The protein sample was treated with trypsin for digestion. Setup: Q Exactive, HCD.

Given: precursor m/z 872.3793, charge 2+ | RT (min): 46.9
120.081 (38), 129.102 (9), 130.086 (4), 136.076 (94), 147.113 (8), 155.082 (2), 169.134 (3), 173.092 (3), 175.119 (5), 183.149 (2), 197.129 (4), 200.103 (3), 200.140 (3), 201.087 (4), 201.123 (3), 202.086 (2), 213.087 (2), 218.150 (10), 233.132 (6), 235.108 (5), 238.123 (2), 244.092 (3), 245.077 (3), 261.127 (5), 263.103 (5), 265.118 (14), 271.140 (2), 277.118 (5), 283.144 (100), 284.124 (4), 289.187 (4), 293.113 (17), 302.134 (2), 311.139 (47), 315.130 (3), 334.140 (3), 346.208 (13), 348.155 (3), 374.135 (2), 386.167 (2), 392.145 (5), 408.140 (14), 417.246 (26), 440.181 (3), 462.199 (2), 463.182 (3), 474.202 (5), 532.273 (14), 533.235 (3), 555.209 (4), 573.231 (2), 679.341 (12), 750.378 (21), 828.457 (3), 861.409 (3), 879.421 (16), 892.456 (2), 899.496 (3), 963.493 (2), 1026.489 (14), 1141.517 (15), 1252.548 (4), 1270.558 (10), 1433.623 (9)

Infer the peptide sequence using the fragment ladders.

Converting the precursor at m/z 872.3793 (2+) to neutral mass gives 1742.744 Da.

y ladder from the C-terminus, baseline water + proton = 19.018:
y1 147.113: +128.095 = K
y2 218.150: +71.037 = A
y3 289.187: +71.037 = A
y4 346.208: +57.021 = G
y5 417.246: +71.038 = A
y6 532.273: +115.027 = D
y7 679.341: +147.068 = F
y8 750.378: +71.037 = A
y9 879.421: +129.043 = E
y10 1026.489: +147.068 = F
y11 1141.517: +115.028 = D
y12 1270.558: +129.041 = E
y13 1433.623: +163.065 = Y
Last y -> MH+ (whole peptide): 310.13 = a gap that may be F + Y (this step gives no order)

b series (read from the N-terminus; start 1.007, a proton):
b2 311.139: +310.132 = a gap that may be F + Y (this step gives no order)
b3 474.202: +163.063 = Y

What the steps support is <310.132>YEDFEAFDAGAAK; they leave the rest open.

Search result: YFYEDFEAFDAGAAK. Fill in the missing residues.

310.132 Da is YF, whose residues add up to 310.132.
Peptide mass: 1742.746 Da (calculated).

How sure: high
What each peak is:
Imm-F: 120.081
y1-H2O: 129.102
y1-NH3: 130.086
Imm-Y: 136.076
y1: 147.113
internal-EA-CO: 173.092
internal-AGA: 200.103
y2-H2O: 200.140
internal-EA: 201.087
y2-NH3: 201.123
y2: 218.150
internal-DF-CO: 235.108
internal-DAG: 244.092
internal-ED: 245.077
internal-DF: 263.103
internal-YE-CO: 265.118
internal-AGAA: 271.140
internal-FE: 277.118
a2: 283.144
y3: 289.187
internal-YE: 293.113
b2: 311.139
internal-DAGA: 315.130
internal-AFD: 334.140
y4: 346.208
internal-FEA: 348.155
internal-EDF-H2O: 374.135
internal-EDF: 392.145
internal-YED: 408.140
y5: 417.246
internal-FYE: 440.181
internal-DFEA: 463.182
b3: 474.202
y6: 532.273
internal-FYED: 555.209
y7: 679.341
y8: 750.378
y9-H2O: 861.409
y9: 879.421
y10: 1026.489
y11: 1141.517
y12-H2O: 1252.548
y12: 1270.558
y13: 1433.623